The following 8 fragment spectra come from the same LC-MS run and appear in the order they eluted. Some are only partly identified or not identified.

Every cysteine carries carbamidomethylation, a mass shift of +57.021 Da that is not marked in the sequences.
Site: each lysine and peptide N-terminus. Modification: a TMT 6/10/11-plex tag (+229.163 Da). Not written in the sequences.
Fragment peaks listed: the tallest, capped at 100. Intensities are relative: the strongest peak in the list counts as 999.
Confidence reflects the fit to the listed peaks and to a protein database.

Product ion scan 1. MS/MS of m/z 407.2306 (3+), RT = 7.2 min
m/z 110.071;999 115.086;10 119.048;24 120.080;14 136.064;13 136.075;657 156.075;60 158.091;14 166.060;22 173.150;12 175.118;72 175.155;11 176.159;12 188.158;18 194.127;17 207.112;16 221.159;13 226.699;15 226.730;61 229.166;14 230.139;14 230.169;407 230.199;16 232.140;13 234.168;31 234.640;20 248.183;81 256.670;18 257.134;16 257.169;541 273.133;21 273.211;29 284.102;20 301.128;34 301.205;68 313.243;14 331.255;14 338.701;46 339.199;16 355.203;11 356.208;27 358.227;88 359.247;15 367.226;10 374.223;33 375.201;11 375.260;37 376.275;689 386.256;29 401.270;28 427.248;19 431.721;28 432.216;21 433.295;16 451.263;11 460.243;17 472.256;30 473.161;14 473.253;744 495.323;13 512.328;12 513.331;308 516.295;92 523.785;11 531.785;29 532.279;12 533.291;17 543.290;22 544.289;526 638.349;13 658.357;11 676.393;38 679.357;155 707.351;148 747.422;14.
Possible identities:
1) AGN(+0.98)AYHK (0.99)
Matched peaks: {"110.071": "imm H", "136.075": "imm Y", "230.169": "whole tag", "257.169": "y2++", "273.133": "YH-CO internal", "273.211": "a1+", "301.128": "YH internal", "301.205": "b1+", "338.701": "y3++", "339.199": "y3++ iso1", "358.227": "b2+", "359.247": "y1-NH3+", "374.223": "y4++", "376.275": "y1+", "460.243": "y6++", "473.253": "b3+", "495.323": "y2-H2O+", "513.331": "y2+", "516.295": "a4+", "544.289": "b4+", "676.393": "y3+", "679.357": "a5+", "707.351": "b5+"}

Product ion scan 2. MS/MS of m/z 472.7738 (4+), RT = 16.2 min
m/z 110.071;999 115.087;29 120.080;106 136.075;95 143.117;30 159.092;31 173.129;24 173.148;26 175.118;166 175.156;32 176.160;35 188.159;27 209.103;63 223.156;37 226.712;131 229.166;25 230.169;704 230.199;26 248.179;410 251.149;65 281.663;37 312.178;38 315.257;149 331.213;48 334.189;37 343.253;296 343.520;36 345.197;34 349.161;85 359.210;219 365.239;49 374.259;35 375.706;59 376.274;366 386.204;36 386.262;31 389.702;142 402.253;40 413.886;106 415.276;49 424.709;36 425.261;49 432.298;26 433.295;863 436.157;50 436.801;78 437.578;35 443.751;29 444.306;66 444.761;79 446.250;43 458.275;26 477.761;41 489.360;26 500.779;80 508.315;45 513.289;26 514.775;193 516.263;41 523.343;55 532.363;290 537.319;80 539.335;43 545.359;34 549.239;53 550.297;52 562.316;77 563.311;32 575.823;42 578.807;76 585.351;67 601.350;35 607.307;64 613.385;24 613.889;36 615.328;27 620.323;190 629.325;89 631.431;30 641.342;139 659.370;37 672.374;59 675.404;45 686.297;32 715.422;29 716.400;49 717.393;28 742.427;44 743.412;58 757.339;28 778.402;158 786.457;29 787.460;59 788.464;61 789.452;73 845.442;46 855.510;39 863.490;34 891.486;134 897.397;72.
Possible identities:
1) LS(-18.01)GGDHIHAGTVVGK (0.55)
2) LSGGD(-18.01)HIHAGTVVGK (0.35)
Matched peaks, taking the likeliest candidate: {"110.071": "imm H", "209.103": "HA internal", "223.156": "HI-CO internal", "230.169": "whole tag", "251.149": "HI internal", "315.257": "a1+", "343.253": "b1+", "343.520": "b8+++", "376.274": "y1+", "386.204": "b10+++", "389.702": "b6++", "433.295": "y2+", "446.250": "b7++", "514.775": "b8++", "532.363": "y3+", "550.297": "b9++", "578.807": "b10++", "620.323": "b11-H2O++", "629.325": "b11++", "631.431": "y4+", "641.342": "b5+", "778.402": "b6+", "863.490": "a7+", "891.486": "b7+"}

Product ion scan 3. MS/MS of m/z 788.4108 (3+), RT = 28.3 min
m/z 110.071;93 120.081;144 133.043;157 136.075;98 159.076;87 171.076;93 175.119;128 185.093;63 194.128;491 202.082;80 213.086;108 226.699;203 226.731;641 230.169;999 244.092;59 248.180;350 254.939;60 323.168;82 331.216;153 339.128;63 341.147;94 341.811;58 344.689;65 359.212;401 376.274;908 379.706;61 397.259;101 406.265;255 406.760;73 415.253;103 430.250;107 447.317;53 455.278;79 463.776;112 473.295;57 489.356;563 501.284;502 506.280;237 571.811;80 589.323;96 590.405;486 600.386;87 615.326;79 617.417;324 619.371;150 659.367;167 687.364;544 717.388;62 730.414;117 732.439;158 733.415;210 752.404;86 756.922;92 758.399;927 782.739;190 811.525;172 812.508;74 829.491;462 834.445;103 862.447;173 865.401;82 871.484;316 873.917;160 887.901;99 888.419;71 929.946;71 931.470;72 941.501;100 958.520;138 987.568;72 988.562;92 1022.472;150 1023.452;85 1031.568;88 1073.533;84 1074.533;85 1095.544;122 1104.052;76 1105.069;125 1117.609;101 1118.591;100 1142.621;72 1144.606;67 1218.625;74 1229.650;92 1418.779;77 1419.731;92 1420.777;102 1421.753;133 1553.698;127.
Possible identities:
1) EAAWAISN(+0.98)ATSGGSPDQIK isolated at M+1 (0.90)
Matched peaks: {"202.082": "SGG internal", "230.169": "whole tag", "331.216": "a1+", "341.147": "PDQ internal", "359.212": "b1+", "376.274": "y1+", "415.253": "y5++", "430.250": "b2+", "473.295": "a3+", "489.356": "y2+", "501.284": "b3+", "600.386": "y3-NH3+", "617.417": "y3+", "659.367": "a4+", "687.364": "b4+", "730.414": "a5+", "732.439": "y4+", "758.399": "b5+", "829.491": "y5+", "871.484": "b6+", "931.470": "y16++", "958.520": "b7+", "1073.533": "b8+", "1074.533": "b8+ iso1", "1117.609": "y9+", "1144.606": "b9+", "1218.625": "y10+"}

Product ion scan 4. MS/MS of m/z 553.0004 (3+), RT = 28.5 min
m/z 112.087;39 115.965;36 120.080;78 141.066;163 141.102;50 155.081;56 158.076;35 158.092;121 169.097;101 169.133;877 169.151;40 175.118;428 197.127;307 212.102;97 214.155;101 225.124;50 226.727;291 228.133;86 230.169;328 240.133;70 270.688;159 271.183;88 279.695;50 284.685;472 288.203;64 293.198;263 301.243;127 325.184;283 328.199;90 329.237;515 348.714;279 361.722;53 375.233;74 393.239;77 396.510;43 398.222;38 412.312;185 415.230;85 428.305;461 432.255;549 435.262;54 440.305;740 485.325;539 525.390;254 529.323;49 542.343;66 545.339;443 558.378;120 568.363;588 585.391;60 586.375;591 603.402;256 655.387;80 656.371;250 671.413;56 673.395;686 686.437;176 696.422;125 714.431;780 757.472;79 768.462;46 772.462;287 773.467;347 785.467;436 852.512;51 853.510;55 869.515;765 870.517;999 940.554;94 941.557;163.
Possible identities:
1) VVGTQAPVQLGSLR isolated at M+3 (0.99)
Matched peaks: {"112.087": "imm R-NH3", "141.102": "AP-CO internal", "158.092": "y1-NH3+", "169.097": "AP internal", "169.133": "PV-CO internal", "175.118": "y1+", "197.127": "PV internal", "228.133": "VQ internal", "230.169": "whole tag", "288.203": "y2+", "301.243": "a1+", "325.184": "PVQ internal", "328.199": "y6-H2O++", "329.237": "b1+", "375.233": "y3+", "415.230": "y4-NH3+", "428.305": "b2+", "432.255": "y4+", "435.262": "y8++", "485.325": "b3+", "545.339": "y5+", "558.378": "a4+", "568.363": "b4-H2O+", "586.375": "b4+", "655.387": "y6-H2O+", "656.371": "y6-NH3+", "673.395": "y6+", "686.437": "a5+", "696.422": "b5-H2O+", "714.431": "b5+", "757.472": "a6+", "772.462": "y7+", "773.467": "y7+ iso1", "785.467": "b6+", "869.515": "y8+", "870.517": "y8+ iso1", "940.554": "y9+", "941.557": "y9+ iso1"}

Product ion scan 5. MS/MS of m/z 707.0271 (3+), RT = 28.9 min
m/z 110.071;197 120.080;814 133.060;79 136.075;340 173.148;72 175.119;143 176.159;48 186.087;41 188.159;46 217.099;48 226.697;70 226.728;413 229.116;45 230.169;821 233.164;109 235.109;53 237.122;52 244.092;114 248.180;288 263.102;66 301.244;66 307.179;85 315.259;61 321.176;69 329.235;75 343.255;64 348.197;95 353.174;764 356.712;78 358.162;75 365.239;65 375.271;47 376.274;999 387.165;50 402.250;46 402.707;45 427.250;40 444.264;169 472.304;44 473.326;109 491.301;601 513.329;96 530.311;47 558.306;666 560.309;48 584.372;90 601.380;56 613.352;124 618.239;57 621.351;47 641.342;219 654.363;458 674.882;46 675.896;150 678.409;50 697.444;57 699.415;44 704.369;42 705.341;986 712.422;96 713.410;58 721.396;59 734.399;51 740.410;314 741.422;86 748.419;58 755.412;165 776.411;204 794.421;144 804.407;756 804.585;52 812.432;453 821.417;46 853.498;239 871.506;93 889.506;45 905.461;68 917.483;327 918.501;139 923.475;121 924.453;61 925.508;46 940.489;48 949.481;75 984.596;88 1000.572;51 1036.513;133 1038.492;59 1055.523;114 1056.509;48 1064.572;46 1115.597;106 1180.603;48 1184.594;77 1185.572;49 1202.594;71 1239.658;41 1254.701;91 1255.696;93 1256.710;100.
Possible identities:
1) VN(+0.98)NM(+15.99)VLFDQGTYDK (0.95)
Matched peaks: {"120.080": "imm F", "136.075": "imm Y", "186.087": "QG internal", "230.169": "whole tag", "235.109": "FD-CO internal", "244.092": "DQ internal", "263.102": "FD internal", "301.244": "a1+", "329.235": "b1+", "376.274": "y1+", "444.264": "b2+", "491.301": "y2+", "530.311": "a3+", "558.306": "b3+", "641.342": "b4-CH4SO+", "654.363": "y3+", "705.341": "b4+", "740.410": "b5-CH4SO+", "741.422": "b5-CH4SO+ iso1", "755.412": "y4+", "776.411": "a5+", "794.421": "y5-H2O+", "804.407": "b5+", "812.432": "y5+", "853.498": "b6-CH4SO+", "889.506": "a6+", "917.483": "b6+", "918.501": "b6+ iso1", "923.475": "y6-NH3+", "940.489": "y6+", "1000.572": "b7-CH4SO+", "1038.492": "y7-NH3+", "1055.523": "y7+", "1056.509": "y7+ iso1", "1064.572": "b7+", "1115.597": "b8-CH4SO+", "1185.572": "y8-NH3+", "1202.594": "y8+"}

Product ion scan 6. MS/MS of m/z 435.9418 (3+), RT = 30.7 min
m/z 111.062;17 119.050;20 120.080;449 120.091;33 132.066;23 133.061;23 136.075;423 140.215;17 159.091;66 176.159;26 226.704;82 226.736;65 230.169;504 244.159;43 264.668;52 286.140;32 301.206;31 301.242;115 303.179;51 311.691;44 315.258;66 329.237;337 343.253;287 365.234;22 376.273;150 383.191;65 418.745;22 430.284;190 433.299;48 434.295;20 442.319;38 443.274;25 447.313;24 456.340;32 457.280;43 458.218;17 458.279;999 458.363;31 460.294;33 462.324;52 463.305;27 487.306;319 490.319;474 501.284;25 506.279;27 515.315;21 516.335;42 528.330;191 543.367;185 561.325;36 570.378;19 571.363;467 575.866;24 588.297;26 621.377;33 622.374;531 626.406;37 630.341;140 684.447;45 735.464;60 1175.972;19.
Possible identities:
1) VELLYT(-18.01)K (0.75)
2) VEILYT(-18.01)K (0.05)
3) none of these (0.20)
Matched peaks, taking the likeliest candidate: {"136.075": "imm Y", "230.169": "whole tag", "301.242": "a1+", "303.179": "y3-NH3++", "311.691": "y3++", "329.237": "b1+", "376.273": "y1+", "458.279": "b2+", "543.367": "a3+", "571.363": "b3+", "622.374": "y3+", "684.447": "b4+", "735.464": "y4+"}

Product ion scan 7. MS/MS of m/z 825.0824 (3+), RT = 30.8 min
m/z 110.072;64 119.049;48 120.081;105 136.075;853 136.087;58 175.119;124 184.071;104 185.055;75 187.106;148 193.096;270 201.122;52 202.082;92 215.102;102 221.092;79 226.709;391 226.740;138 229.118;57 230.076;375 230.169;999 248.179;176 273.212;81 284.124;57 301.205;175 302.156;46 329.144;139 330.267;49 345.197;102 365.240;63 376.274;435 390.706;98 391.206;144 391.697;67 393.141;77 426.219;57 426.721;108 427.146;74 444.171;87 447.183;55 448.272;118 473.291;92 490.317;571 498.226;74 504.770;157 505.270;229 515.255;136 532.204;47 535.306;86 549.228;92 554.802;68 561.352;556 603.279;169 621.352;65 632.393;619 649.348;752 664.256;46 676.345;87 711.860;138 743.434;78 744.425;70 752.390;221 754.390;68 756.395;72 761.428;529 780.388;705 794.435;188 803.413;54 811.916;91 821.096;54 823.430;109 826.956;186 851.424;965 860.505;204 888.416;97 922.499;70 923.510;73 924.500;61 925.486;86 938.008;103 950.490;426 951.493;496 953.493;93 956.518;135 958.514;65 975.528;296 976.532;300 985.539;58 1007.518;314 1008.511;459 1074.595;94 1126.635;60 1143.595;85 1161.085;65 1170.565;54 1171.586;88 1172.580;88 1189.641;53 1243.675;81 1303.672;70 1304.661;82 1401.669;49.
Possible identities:
1) AFSNMAVGYNN(+0.98)VDVEAANK (0.55)
2) AFSNMAVGYN(+0.98)NVDVEAANK (0.40)
Matched peaks, taking the likeliest candidate: {"120.081": "imm F", "136.075": "imm Y", "184.071": "SN-H2O internal", "187.106": "N(+0.98)V-CO internal", "193.096": "GY-CO internal", "201.122": "VE-CO internal", "202.082": "SN internal", "215.102": "N(+0.98)V internal", "221.092": "GY internal", "229.118": "VE internal", "230.076": "NN(+0.98) internal", "230.169": "whole tag", "273.212": "a1+", "301.205": "b1+", "302.156": "MAV internal", "329.144": "NN(+0.98)V internal", "376.274": "y1+", "393.141": "YNN(+0.98) internal", "444.171": "NN(+0.98)VD internal", "448.272": "b2+", "473.291": "y2-NH3+", "490.317": "y2+", "535.306": "b3+", "561.352": "y3+", "621.352": "a4+", "632.393": "y4+", "649.348": "b4+", "743.434": "y5-H2O+", "744.425": "y5-H2O+ iso1", "752.390": "a5+", "761.428": "y5+", "780.388": "b5+", "803.413": "y13-NH3++", "811.916": "y13++", "823.430": "a6+", "851.424": "b6+", "860.505": "y6+", "922.499": "a7+", "923.510": "a7+ iso1", "924.500": "a7+ iso2", "950.490": "b7+", "951.493": "b7+ iso1", "958.514": "y7-NH3+", "975.528": "y7+", "976.532": "y7+ iso1", "1007.518": "b8+", "1074.595": "y8+", "1170.565": "b9+", "1172.580": "y9-NH3+", "1189.641": "y9+", "1303.672": "y10+", "1304.661": "y10+ iso1"}

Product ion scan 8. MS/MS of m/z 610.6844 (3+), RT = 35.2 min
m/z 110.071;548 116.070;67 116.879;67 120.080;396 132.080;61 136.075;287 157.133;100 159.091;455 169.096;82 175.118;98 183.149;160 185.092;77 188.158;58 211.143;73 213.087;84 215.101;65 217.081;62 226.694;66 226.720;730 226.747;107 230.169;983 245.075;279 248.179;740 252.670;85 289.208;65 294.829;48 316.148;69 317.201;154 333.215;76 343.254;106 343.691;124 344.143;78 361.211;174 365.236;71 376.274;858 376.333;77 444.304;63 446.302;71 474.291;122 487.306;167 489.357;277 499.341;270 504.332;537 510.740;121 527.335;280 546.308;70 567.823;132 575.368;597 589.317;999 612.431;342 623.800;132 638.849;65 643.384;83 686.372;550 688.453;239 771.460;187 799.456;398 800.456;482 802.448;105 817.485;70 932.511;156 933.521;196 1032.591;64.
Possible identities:
1) MIDPIVN(+0.98)ELAQK (0.90)
Matched peaks: {"230.169": "whole tag", "252.670": "y2++", "333.215": "a1+", "344.143": "VN(+0.98)E internal", "361.211": "b1+", "376.274": "y1+", "446.302": "a2+", "474.291": "b2+", "487.306": "y2-NH3+", "504.332": "y2+", "575.368": "y3+", "589.317": "b3+", "686.372": "b4+", "688.453": "y4+", "771.460": "a5+", "799.456": "b5+", "800.456": "y5-NH3+", "817.485": "y5+", "932.511": "y6+"}

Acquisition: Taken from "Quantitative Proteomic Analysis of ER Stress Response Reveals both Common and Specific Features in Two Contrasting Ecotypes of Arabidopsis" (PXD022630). The sample under study is from Arabidopsis thaliana. The study compares the proteome response to endoplasmic reticulum stress, induced by tunicamycin, in seedlings of two Arabidopsis ecotypes (Col and Ler) differing in stress sensitivity, with a bzip28 bzip60 double mutant in the Col background as a further control. Untreated and treated seedlings were analysed in three biological replicates using TMT isobaric labelling, so each run holds a mix of conditions. Sample details: material: whole seedlings. Proteins were subjected to digestion with trypsin. Peptides were fragmented with HCD and the spectra were recorded on Q Exactive.